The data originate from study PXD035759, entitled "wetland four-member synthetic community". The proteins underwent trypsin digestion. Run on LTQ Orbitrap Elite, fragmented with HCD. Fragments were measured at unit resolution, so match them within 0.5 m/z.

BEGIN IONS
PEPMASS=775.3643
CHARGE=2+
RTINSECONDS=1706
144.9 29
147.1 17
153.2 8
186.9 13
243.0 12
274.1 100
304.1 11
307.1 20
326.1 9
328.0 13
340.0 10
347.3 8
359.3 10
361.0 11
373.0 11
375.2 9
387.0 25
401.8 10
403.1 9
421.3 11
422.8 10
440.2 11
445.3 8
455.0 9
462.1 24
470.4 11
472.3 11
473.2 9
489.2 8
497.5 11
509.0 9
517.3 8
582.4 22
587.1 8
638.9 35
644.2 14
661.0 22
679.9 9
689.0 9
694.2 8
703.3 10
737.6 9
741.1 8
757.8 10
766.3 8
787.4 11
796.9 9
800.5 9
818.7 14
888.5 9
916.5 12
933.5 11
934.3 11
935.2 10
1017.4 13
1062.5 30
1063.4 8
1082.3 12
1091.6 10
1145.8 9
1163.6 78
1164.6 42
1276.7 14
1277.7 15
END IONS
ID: SGEITEDDLKDAEK, 99%
Calculated monoisotopic mass: 1548.7155 Da
Share of listed intensity explained: 51%
Backbone bonds with an ion: 9 of 13
Protein match: Ribosome-recycling factor (frr, B8I6D5)
Species: Ruminiclostridium cellulolyticum
Measured neutral mass: 1548.714 Da
Order taken from the database: S1-G2, L9-K10, A12-E13
Fragment ions: {"147.1": "y1", "347.3": "y3", "462.1": "y4", "703.3": "y6", "933.5": "y8", "1062.5": "y9", "1163.6": "y10", "582.4": "y10++", "1276.7": "y11", "638.9": "y11++", "144.9": "b2", "274.1": "b3", "387.0": "b4", "445.3": "y4-NH3", "800.5": "y7-H2O", "470.4": "b5-H2O", "359.3": "a4", "766.3": "p-H2O++", "1063.4": "y9 13C", "1164.6": "y10 13C"}